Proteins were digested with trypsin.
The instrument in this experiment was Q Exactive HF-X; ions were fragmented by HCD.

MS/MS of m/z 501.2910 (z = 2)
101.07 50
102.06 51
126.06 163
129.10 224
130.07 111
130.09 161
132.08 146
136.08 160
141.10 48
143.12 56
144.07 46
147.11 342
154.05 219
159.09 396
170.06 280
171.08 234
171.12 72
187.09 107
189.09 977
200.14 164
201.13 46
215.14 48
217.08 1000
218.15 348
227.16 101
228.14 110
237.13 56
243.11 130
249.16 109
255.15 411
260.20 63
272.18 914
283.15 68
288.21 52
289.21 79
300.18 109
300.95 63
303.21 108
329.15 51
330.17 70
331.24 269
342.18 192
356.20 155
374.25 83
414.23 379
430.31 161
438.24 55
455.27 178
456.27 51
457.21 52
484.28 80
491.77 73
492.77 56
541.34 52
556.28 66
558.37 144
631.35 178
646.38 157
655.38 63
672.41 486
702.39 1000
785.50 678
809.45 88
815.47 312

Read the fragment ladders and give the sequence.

The 2+ precursor at m/z 501.2910 corresponds to a neutral mass of 1000.567 Da.

In the y series, reading runs from the C-terminus and begins at water plus a proton (19.018):
y1 147.11: +128.09 = K
y2 218.15: +71.04 = A
y3 331.24: +113.09 = L/I
y4 430.31: +99.07 = V
y5 558.37: +128.06 = Q
y6 672.41: +114.04 = N
y7 785.50: +113.09 = L/I
MH+ minus the last y ion: 216.07 = perhaps C + L/I, or D + T, or E + S (order unknown)

b series read N-terminus first; origin at a proton (1.007):
b2 217.08: +216.07 = perhaps D + T, or E + S (order unknown)
b3 330.17: +113.09 = L/I

From these steps alone: [gap 216.07]LNQVLAK. I and L are not distinguished.

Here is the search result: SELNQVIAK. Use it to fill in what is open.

SE accounts for the 216.07 gap (calc. 216.075).
Whole peptide: calculated 1000.555 Da, measured 1000.567.

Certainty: 99%
Ions assigned:
217.08 b(2)
189.09 a(2)
785.50 y(7)
672.41 y(6)
218.15 y(2)
147.11 y(1)
331.24 y(3)
129.10 y(1)-18
342.18 internal-NQV
430.31 y(4)
130.09 y(1)-17
356.20 internal-LNQ
558.37 y(5)
330.17 b(3)
541.34 y(5)-17
102.06 imm E
101.07 imm Q
201.13 y(2)-17
Likely also present: WIAEQAGVK/2 at m/z 501.28, with b(2) 300.18, y(3) 303.21, y(4) 374.25, y(6) 631.35, y(7) 702.39, y(8) 815.47